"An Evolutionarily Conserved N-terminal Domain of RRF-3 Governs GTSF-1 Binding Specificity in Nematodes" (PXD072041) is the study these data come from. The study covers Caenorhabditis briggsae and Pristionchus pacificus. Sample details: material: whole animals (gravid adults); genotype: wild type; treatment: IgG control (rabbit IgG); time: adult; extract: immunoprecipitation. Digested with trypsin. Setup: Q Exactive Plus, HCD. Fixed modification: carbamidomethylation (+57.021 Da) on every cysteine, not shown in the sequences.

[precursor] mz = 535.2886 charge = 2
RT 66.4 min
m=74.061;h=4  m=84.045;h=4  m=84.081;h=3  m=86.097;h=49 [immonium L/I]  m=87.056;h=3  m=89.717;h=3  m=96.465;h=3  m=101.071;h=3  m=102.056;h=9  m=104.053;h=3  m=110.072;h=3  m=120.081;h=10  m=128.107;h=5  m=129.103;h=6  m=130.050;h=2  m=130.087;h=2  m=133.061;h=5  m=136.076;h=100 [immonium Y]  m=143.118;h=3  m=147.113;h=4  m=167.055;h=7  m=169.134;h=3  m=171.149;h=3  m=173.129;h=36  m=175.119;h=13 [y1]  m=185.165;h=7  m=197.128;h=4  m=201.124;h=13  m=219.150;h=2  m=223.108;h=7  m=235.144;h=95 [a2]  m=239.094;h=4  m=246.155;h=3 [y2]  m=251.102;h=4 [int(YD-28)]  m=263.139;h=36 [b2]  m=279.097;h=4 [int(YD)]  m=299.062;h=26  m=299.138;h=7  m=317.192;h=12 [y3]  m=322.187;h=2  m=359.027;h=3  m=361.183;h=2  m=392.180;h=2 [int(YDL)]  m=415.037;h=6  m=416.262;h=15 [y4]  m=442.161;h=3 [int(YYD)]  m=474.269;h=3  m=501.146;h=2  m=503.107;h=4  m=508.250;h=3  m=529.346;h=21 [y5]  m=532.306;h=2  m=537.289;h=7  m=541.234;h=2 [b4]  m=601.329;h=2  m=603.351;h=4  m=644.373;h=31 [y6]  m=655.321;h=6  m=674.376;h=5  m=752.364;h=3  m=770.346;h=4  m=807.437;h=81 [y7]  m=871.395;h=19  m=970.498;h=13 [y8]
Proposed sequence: VYYDLVAAR (99%)
Mods: none
Monoisotopic mass: 1068.5604 Da
Intensity explained: 64%
Bonds covered: 8 of 8
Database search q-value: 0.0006
Source protein: 2-oxoglutarate dehydrogenase, mitochondrial (WBGene00100083, A0A2A6BY56)
Location: 910-918
Order not fixed by the main ion series: none